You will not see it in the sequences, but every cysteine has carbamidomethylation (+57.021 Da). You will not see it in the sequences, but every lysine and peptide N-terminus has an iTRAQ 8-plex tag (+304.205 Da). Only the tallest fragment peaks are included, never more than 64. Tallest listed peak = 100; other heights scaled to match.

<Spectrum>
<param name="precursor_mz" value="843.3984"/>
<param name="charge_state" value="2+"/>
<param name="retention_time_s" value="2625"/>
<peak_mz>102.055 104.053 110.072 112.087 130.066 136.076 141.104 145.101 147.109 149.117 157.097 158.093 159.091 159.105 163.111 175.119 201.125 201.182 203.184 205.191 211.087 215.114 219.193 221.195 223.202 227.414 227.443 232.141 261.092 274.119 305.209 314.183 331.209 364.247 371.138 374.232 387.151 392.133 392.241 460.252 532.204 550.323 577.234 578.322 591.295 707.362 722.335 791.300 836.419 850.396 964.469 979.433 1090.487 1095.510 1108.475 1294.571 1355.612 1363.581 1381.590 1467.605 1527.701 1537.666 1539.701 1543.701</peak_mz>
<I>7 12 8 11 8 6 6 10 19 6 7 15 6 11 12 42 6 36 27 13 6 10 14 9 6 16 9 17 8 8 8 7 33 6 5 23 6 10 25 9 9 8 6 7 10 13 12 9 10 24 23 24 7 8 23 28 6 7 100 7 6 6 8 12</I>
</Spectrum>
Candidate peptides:
1) SWEEQMMEVGR	99%
PTMs: only the fixed ones | Formula: C64[13C]7H112N19[15N]O23S2 | Measured neutral mass: 1684.782 Da | Residues whose order the peaks leave open: none
Fragment annotation: immonium E 102.06 | immonium M 104.05 | immonium R-NH3 112.09 | int(VG) 157.10 | y1-NH3 158.09 | immonium W 159.09 | y1 175.12 | y2-NH3 215.11 | y2 232.14 | int(ME) 261.09 | y3-NH3 314.18 | y3 331.21 | a1 364.25 | int(EEQ) 387.15 | int(MME) 392.13 | b1 392.24 | y4 460.25 | a2 550.32 | b2 578.32 | y5 591.30 | b3 707.36 | y6 722.34 | b4 836.42 | y7 850.40 | b5 964.47 | y8 979.43 | y9-H2O 1090.49 | b6 1095.51 | y9 1108.48 | y10 1294.57 | b8 1355.61

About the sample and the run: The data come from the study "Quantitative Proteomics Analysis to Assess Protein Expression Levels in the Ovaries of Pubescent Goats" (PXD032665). The sample originates from Capra hircus. Experimental condition: strain: Anhui white goat; material: ovary; itraq mix: prepubertal and pubertal ovaries. The proteins underwent trypsin digestion. The spectra were recorded on Q Exactive HF.